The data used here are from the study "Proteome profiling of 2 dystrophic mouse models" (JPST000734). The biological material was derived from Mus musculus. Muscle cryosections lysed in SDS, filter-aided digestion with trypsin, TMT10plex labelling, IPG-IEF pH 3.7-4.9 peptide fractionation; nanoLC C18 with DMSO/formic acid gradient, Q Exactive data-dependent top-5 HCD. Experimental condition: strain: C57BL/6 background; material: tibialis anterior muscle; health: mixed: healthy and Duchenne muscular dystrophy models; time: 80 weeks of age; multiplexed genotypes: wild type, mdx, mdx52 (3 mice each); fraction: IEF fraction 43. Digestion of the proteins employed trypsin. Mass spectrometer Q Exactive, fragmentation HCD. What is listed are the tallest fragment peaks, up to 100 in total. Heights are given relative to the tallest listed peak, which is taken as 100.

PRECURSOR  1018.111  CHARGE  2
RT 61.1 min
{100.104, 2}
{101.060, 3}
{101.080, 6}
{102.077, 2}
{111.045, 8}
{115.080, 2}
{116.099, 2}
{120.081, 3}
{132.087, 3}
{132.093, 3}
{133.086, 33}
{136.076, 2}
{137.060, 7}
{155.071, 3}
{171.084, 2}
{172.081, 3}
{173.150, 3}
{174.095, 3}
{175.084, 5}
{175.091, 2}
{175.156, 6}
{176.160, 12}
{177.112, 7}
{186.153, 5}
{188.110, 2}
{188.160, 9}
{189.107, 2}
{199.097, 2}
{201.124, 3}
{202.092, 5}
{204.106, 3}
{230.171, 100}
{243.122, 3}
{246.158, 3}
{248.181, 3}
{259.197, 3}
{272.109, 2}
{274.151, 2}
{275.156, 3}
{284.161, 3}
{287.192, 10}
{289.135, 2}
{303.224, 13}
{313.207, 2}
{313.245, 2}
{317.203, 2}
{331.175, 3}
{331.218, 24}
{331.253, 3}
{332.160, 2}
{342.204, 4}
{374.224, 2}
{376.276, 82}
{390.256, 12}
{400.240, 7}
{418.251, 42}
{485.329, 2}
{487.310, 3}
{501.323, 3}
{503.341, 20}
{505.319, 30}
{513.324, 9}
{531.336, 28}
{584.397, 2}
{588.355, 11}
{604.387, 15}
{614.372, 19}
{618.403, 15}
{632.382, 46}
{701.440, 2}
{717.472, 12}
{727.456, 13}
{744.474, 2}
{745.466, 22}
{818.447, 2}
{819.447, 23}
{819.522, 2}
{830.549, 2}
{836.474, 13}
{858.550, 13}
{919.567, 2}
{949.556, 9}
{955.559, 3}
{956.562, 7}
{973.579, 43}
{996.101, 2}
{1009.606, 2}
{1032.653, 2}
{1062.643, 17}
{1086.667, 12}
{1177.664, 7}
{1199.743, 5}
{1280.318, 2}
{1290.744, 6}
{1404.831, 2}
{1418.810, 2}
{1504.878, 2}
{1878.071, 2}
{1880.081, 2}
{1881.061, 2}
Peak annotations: nothing assigned
Best match: not identified
Measured neutral mass: 2034.207 Da